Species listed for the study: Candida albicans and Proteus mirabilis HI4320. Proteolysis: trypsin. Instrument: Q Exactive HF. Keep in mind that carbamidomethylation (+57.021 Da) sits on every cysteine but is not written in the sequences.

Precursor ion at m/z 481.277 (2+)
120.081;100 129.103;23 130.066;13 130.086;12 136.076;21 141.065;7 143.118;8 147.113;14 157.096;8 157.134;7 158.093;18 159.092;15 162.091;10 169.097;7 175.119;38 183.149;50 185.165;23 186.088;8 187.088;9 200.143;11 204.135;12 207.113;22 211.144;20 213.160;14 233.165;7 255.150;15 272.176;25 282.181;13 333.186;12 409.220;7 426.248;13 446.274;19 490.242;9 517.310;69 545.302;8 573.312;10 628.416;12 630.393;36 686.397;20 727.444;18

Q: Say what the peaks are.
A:
- y(1) +R, 175.12
- y(3) +TG, 333.19
- y(4) +I, 446.27
- y(5) +A, 517.31
- y(6) +L, 630.39
- y(7) +P, 727.44
- y(1)-NH3, 158.09
- a(2), 207.11
- int PL-CO, 183.15
- int PL, 211.14
- int PLA, 282.18
- imm. F, 120.08

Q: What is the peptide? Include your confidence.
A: {"FSPLAITGR": 0.99}

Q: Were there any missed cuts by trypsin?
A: None present.

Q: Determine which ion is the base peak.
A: The peak at m/z 120.081 belongs to imm. F, i.e. the immonium ion of phenylalanine.